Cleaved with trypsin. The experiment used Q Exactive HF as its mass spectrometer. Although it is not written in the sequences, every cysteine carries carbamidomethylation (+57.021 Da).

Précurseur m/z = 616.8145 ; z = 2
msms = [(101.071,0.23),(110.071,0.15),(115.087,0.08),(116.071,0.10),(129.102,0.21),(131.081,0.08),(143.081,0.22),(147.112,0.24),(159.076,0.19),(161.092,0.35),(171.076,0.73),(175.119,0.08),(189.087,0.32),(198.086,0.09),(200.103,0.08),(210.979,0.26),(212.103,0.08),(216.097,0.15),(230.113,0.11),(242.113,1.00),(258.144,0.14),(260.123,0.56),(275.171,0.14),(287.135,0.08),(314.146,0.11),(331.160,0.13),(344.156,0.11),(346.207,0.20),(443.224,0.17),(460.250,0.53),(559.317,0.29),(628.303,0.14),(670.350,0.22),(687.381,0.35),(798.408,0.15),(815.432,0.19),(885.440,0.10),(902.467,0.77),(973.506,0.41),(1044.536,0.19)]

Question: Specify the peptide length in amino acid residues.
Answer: 12 residues in total.

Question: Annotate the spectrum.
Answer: {"147.112": "y1 +K", "275.171": "y2 +Q", "346.207": "y3 +A", "460.250": "y4 +N", "559.317": "y5 +V", "687.381": "y6 +Q", "815.432": "y7 +Q", "902.467": "y8 +S", "973.506": "y9 +A", "1044.536": "y10 +A", "189.087": "b2 +TS", "260.123": "b3 +A", "331.160": "b4 +A", "129.102": "y1-H2O", "258.144": "y2-NH3", "443.224": "y4-NH3", "670.350": "y6-NH3", "798.408": "y7-NH3", "885.440": "y8-NH3", "171.076": "b2-H2O", "242.113": "b3-H2O", "161.092": "a2", "115.087": "internal AA-CO", "131.081": "internal SA-CO", "143.081": "internal AA", "159.076": "internal SA", "198.086": "internal SQ-H2O", "200.103": "internal AQ", "212.103": "internal SAA-H2O", "216.097": "internal SQ", "230.113": "internal SAA", "287.135": "internal ASQ", "314.146": "internal NAQ", "344.156": "internal SQQ", "101.071": "immonium Q"}

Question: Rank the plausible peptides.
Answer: TSAASQQVNAQK
Conf.: confident
Competing matches: n/a

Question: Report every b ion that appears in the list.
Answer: b2, b3 and b4.

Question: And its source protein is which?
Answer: Uncharacterized protein LOC116296688 (LOC116296688, A0A6P8HZ90, Actinia tenebrosa), residues 524 to 535 (not unique: other genes encoding it, 1).